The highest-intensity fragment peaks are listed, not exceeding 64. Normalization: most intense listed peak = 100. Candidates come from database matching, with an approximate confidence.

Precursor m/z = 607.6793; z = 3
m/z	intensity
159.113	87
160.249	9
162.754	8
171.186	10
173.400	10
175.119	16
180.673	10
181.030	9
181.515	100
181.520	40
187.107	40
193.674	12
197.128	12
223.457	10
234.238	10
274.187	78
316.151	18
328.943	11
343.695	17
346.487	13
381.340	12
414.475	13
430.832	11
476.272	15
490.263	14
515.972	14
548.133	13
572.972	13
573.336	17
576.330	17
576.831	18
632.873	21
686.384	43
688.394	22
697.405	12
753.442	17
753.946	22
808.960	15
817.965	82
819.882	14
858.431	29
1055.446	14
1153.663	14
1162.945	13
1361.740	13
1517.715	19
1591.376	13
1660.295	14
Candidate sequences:
* SVELQLSLHQILADVR, 99%
Mods: none | Calculated mass: 1820.0156 Da | Error: +0.3 ppm | Share of listed intensity explained: 46% | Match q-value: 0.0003 | Observed mass: 1820.016 Da
Ion assignments:
* 175.119 = y1
* 274.187 = y2
* 573.336 = y5
* 476.272 = y8++
* 576.330 = y10++
* 632.873 = y11++
* 753.442 = y13++
* 817.965 = y14++
* 187.107 = b2
* 316.151 = b3
* 688.394 = y12-NH3++
* 808.960 = y14-H2O++
* 159.113 = a2
* 576.831 = y10++ 13C
* 753.946 = y13++ 13C

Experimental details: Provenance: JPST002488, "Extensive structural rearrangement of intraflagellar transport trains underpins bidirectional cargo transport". Material from Chlamydomonas reinhardtii was analysed. Enzyme: trypsin. The experiment used Orbitrap Eclipse as its mass spectrometer.